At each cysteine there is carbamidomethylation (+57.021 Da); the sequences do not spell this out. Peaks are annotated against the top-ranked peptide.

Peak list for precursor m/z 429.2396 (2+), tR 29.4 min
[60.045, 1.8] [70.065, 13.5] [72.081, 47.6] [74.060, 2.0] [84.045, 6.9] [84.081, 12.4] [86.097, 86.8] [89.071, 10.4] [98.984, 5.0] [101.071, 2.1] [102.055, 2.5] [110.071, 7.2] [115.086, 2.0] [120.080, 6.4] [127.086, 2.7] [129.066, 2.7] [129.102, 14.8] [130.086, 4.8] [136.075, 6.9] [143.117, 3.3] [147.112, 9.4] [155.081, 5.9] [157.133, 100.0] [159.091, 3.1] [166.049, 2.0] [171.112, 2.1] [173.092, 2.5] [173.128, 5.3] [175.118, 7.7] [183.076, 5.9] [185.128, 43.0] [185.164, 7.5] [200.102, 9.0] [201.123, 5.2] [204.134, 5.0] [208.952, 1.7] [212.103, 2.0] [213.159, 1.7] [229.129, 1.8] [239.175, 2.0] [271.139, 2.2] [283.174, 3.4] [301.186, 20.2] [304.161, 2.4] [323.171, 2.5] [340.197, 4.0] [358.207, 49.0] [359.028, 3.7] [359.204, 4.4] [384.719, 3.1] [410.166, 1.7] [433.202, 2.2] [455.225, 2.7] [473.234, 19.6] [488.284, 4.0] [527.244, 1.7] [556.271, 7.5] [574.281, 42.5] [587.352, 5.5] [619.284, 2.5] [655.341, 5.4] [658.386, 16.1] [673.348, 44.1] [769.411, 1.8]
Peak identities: {"147.11": "y1", "204.13": "y2", "301.19": "y3", "358.21": "y4", "473.23": "y5", "574.28": "y6", "673.35": "y7", "185.13": "b2", "129.10": "y1-H2O", "130.09": "y1-NH3", "283.17": "y3-H2O", "340.20": "y4-H2O", "455.23": "y5-H2O", "556.27": "y6-H2O", "655.34": "y7-H2O", "769.41": "y8-NH3", "384.72": "y8-H2O^2", "157.13": "a2", "127.09": "int(GP-CO)", "155.08": "int(GP)", "173.13": "int(VT-CO)", "185.16": "int(LV-CO)", "201.12": "int(VT)", "212.10": "int(GPG)", "213.16": "int(LV)", "70.07": "imm. P", "72.08": "imm. V", "74.06": "imm. T", "84.08": "imm. K-NH3", "86.10": "imm. L/I"}
Best match: ALVTDGPGK
Certainty: 99%
PTMs: none
Calculated mass: 856.4654 Da
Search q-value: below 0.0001
From protein: NRCAM (MEDL_64353, A0A8S3VCR4)
Protein positions: 501-509
Protein's organism: Mytilus edulis
Observed mass: 856.465 Da
Residues whose order the peaks leave open: A1-L2

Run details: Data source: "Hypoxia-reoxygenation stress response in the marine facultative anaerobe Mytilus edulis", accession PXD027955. The sample under study is from Mytilus edulis. The sample: material: digestive gland mitochondria; extract: phosphoprotein enrichment; treatment: normoxic control. The protease used was trypsin. Instrument used: Q Exactive.